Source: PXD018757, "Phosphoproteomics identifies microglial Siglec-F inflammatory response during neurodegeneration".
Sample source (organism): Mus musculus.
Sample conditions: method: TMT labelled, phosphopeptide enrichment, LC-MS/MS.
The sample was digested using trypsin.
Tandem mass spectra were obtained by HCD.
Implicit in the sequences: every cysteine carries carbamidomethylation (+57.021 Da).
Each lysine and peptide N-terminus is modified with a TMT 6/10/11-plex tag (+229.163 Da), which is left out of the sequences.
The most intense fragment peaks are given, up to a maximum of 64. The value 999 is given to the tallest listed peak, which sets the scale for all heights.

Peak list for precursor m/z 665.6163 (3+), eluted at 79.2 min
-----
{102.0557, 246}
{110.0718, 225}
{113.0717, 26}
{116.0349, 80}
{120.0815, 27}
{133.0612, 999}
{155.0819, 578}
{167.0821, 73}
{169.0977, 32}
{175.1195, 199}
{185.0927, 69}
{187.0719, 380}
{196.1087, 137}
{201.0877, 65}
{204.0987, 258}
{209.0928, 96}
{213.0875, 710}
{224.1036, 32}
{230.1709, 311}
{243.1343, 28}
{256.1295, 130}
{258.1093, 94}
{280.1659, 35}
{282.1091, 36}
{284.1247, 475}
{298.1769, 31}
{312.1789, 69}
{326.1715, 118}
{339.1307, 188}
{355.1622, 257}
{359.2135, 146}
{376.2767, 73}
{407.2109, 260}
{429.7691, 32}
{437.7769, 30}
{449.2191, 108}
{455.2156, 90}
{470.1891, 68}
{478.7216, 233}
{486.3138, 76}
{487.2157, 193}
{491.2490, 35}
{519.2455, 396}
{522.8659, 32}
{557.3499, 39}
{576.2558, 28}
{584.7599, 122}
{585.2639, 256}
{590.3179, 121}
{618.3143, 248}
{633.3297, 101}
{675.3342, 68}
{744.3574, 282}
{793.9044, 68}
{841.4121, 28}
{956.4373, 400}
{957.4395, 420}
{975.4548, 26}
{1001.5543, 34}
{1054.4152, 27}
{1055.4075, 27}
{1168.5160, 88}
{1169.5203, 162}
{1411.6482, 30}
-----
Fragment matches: y1 +N (133.0612), y2 +A (204.0987), y5 +PGE (487.2157), b1 +E (359.2135), b2 +C (519.2455), b3 +V (618.3143), b4 +G (675.3342), b7 +S[Phospho]PD (1054.4152), y1-NH3 (116.0349), y2-NH3 (187.0719), y5-NH3 (470.1891), b5-H3PO4 (744.3574), b6-H3PO4 (841.4121), b7-H3PO4 (956.4373), b9-H3PO4 (1168.5160), a2 (491.2490), a3 (590.3179), int GEA (258.1093), int EPG (284.1247), int PDL (326.1715), int PGEA (355.1622), int PDLE (455.2156), imm(E) (102.0557), intact tag (230.1709), b7-H3PO4 iso1 (957.4395)
Ranking:
- ECVGS[Phospho]PDPDLEPGEAN (99%)
Monoisotopic mass: 1993.8179 Da
Precursor error: +4.6 ppm
Bond coverage: 8 of 15
Protein: GRIP1-associated protein 1 (Gripap1, Q8VD04)
Protein positions: 791-806
Taxon: Mus musculus
Order not shown by the fragments: S5-D7, P8-E11, P12-E14